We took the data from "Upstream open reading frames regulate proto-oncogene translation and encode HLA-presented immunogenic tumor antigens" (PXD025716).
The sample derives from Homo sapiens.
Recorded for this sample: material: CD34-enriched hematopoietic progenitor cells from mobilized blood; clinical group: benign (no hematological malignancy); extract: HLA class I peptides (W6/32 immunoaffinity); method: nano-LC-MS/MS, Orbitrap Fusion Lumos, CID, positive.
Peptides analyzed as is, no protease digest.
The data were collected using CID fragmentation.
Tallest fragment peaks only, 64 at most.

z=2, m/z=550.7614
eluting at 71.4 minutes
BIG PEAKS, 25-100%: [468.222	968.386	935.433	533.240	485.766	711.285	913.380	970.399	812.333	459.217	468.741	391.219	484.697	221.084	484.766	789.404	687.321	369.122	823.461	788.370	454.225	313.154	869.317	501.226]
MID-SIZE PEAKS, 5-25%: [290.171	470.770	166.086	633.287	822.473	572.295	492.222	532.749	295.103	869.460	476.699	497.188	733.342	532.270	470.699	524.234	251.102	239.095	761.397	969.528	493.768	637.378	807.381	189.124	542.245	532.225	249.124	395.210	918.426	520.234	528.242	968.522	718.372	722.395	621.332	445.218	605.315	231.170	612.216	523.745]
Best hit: GRNPFDTFF
Estimated confidence: 99%
Modified residues: none
Formula: C52H69N13O14
Theoretical neutral mass: 1099.5087 Da
Precursor mass error: -0.4 ppm
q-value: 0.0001
From protein: DnaJ homolog subfamily B member 1 (DNAJB1, P25685)
Position in protein: 108-116
Organism: Homo sapiens
Marked peaks:
mz,ion
166.086,y1+
313.154,y2+
572.295,b5+
687.321,b6+
788.370,b7+
935.433,b8+
468.222,b8++
459.217,b8-H2O++
542.245,precursor-NH3++